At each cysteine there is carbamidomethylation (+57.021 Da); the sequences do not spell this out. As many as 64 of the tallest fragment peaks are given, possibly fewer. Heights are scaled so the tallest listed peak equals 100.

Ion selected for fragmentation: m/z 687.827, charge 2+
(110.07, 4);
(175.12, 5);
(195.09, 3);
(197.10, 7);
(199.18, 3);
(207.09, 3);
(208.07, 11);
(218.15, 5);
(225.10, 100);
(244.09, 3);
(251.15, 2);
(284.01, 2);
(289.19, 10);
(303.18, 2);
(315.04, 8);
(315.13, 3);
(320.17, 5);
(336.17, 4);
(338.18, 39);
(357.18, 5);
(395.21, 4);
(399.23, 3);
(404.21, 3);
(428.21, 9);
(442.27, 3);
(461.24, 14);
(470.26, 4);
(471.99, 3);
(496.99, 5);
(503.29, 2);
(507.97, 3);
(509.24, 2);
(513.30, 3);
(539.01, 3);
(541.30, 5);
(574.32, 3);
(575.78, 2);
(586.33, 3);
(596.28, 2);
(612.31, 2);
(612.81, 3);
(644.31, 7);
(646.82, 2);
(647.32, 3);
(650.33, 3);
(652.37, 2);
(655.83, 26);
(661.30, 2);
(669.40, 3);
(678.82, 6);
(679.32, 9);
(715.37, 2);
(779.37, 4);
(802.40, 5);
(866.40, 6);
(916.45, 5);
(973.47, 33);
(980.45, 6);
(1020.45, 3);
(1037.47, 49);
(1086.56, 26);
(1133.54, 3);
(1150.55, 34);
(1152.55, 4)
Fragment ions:
175.12 → y1
303.18 → y2
503.29 → y4
650.33 → y5
779.37 → y6
866.40 → y7
980.45 → y8
1037.47 → y9
1150.55 → y10
575.78 → y10^2
644.31 → y11^2
225.10 → b2
338.18 → b3
395.21 → b4
509.24 → b5
596.28 → b6
586.33 → y5-CH4SO
715.37 → y6-CH4SO
802.40 → y7-CH4SO
916.45 → y8-CH4SO
973.47 → y9-CH4SO
1020.45 → y9-NH3
1086.56 → y10-CH4SO
612.31 → y11-CH4SO^2
207.09 → b2-H2O
320.17 → b3-H2O
197.10 → a2
655.83 → p-CH4SO^2
678.82 → p-H2O^2
679.32 → p-NH3^2
251.15 → int(HI)
110.07 → imm H
612.81 → y11-CH4SO^2 13C
Proposed sequence: SHIGNSEM(+15.99)SLQR (99%)
PTMs: oxidation on M8 | Calculated mass: 1373.6358 Da | Bond coverage: 10 of 11 | Protein: Kinesin-like protein KIF2B (KIF2B, Q8N4N8) | Protein positions: 567-578 | Taxon: Homo sapiens | Order not fixed by the main ion series: S9-L10

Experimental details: Source species: Homo sapiens. Proteins were digested with trypsin. Fragmentation = HCD.